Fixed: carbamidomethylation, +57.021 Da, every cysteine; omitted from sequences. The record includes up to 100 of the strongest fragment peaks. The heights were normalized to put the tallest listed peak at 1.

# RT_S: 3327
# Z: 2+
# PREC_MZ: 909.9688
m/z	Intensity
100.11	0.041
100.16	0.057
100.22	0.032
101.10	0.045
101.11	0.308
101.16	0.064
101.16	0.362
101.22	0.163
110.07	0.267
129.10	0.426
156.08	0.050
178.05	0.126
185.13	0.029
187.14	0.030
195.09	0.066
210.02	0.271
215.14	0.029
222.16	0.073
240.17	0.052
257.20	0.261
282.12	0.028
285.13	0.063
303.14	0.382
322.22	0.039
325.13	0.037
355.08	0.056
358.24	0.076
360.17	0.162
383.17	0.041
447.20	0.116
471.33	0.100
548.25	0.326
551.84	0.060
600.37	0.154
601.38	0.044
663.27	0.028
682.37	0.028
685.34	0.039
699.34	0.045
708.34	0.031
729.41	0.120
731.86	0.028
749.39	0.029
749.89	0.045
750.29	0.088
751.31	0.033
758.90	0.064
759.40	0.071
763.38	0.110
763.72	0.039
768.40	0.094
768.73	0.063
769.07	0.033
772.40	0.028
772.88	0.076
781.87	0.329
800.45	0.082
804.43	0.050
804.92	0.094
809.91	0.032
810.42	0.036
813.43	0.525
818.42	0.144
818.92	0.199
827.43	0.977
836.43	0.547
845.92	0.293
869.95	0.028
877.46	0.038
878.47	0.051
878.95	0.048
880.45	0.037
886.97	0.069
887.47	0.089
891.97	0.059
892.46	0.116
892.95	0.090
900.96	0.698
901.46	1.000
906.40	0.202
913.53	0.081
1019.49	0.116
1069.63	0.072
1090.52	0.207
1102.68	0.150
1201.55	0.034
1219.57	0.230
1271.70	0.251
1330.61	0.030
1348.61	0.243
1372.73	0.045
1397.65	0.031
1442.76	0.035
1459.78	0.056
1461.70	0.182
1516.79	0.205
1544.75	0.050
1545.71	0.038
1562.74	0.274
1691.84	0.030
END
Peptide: KKTLEEAIRSDTSGHF
ID confidence: secure
Monoisotopic mass: 1817.9272 Da
Cleavages seen: 15 of 15
From protein: Annexin A11 (ANXA11, P50995)
Organism: Homo sapiens
Neutral mass: 1817.923 Da
Order not fixed by the main ion series: none
Marked peaks: 101.11 [a1], 110.07 [imm H], 185.13 [AI internal], 187.14 [TL-CO internal], 195.09 [GH internal], 215.14 [TL internal], 240.17 [b2-NH3], 257.20 [b2], 282.12 [SGH internal], 285.13 [y2-H2O], 303.14 [y2], 358.24 [b3], 360.17 [y3], 383.17 [TSGH internal], 447.20 [y4], 471.33 [b4], 548.25 [y5], 600.37 [b5], 663.27 [y6], 729.41 [b6], 749.89 [b14-H2O++], 758.90 [b14++], 759.40 [b14++ 13C], 772.88 [y14-H2O++], 781.87 [y14++], 800.45 [b7], 818.42 [b15-H2O++], 818.92 [b15-H2O++ 13C], 827.43 [b15++], 845.92 [y15++], 900.96 [precursor-H2O++], 901.46 [precursor-NH3++], 906.40 [y8], 913.53 [b8], 1019.49 [y9], 1069.63 [b9], 1090.52 [y10], 1201.55 [y11-H2O], 1219.57 [y11], 1271.70 [b11], 1330.61 [y12-H2O], 1348.61 [y12], 1372.73 [b12], 1442.76 [b13-NH3], 1459.78 [b13], 1461.70 [y13], 1516.79 [b14], 1545.71 [y14-NH3], 1562.74 [y14]

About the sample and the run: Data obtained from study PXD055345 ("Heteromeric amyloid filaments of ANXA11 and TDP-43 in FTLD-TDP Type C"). Sample organism: Homo sapiens. Experimental condition: material: prefrontal cortex, sarkosyl-insoluble filament extract; clinical group: FTLD-TDP type C; extract: sarkosyl-insoluble, chymotrypsin digest; fraction: 3. Peptides were generated by digestion with chymotrypsin. Acquisition: HCD on Q Exactive Plus.